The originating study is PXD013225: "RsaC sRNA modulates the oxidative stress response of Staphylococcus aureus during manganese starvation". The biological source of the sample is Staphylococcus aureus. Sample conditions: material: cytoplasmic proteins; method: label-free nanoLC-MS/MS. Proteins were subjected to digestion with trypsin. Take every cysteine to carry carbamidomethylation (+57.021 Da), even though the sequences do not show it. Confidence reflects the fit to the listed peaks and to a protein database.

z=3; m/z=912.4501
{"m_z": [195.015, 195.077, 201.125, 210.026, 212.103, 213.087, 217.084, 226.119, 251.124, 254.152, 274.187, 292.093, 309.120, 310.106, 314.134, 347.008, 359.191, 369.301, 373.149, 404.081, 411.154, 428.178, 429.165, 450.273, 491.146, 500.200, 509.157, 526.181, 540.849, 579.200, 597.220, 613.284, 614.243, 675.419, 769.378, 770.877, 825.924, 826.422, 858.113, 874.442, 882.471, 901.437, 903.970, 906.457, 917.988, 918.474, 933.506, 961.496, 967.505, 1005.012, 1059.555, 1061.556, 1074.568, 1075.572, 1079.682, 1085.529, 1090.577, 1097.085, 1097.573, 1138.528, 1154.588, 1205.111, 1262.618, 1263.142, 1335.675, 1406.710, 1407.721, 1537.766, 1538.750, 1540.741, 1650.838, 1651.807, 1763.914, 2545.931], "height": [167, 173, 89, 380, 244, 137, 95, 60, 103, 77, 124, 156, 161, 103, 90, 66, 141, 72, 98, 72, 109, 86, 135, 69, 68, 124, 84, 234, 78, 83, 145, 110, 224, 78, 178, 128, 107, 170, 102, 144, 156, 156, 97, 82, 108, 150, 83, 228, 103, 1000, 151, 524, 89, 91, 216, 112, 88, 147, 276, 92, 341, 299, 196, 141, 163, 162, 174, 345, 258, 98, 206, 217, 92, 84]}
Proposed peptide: NPDTDAISSAIIMAEFEQLRGNSGAK
Estimated confidence: near certain
PTMs: none; Matched intensity: 62%; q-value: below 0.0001; Organism: Staphylococcus aureus; Observed mass: 2734.328 Da; Residues whose order the peaks leave open: E15-F16, E17-K26
Ions assigned: 195.077: b2-NH3+, 201.125: y2-NH3+, 212.103: b2+, 213.087: PD internal, 217.084: DT internal, 309.120: b3-H2O+, 310.106: b3-NH3+, 314.134: PDT internal, 411.154: b4-NH3+, 428.178: b4+, 429.165: PDTD internal, 500.200: PDTDA internal, 526.181: b5-NH3+, 597.220: b6-NH3+, 613.284: PDTDAI internal, 614.243: b6+, 769.378: y14++, 825.924: y15++, 826.422: y15++ isotope, 874.442: y25+++, 882.471: y16++, 906.457: parent-H2O+++, 917.988: y17++, 961.496: y18++, 1005.012: y19++, 1059.555: y10+, 1061.556: y20++, 1085.529: b11+, 1097.085: y21++, 1154.588: y22++, 1205.111: y23++, 1262.618: y24++, 1335.675: y12+, 1406.710: y13+, 1407.721: y13+ isotope, 1537.766: y14+, 1650.838: y15+, 1763.914: y16+